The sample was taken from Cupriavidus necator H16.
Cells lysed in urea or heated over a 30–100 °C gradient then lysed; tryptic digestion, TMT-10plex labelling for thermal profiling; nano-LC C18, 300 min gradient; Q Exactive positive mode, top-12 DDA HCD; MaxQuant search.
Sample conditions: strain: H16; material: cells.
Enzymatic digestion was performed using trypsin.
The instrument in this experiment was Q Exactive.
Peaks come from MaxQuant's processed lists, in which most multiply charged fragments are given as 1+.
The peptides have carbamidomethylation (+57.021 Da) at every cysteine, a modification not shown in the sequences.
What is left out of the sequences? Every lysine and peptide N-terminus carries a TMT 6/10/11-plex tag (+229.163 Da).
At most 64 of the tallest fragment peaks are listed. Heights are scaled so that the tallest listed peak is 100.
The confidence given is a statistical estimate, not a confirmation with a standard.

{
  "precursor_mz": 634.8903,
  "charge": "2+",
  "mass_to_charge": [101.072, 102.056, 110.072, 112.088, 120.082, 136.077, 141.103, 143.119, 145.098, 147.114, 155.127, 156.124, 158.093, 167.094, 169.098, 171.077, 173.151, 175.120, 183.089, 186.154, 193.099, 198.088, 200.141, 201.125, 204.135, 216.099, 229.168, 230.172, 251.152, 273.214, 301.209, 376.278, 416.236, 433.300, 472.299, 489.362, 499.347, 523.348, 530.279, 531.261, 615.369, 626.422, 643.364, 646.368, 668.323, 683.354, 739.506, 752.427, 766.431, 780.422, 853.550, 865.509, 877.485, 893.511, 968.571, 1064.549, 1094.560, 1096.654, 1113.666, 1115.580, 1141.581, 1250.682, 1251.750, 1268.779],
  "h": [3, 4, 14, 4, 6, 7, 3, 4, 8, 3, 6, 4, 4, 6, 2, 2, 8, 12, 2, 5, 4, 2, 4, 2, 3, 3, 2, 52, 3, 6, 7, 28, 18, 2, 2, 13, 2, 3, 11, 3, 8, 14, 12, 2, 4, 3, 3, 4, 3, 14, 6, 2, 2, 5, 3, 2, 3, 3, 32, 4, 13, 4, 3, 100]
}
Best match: ADNIHLK
Probability correct: 99%
Mass error: +0.5 ppm
Intensity explained: 61%
Assignments: 110.072 immonium H; 230.172 tag ion; 273.214 a1; 301.209 b1; 376.278 y1; 416.236 b2; 489.362 y2; 530.279 b3; 615.369 a4; 626.422 y3; 643.364 b4; 739.506 y4; 752.427 a5; 780.422 b5; 853.550 y5; 865.509 a6; 893.511 b6; 968.571 y6; 1268.779 parent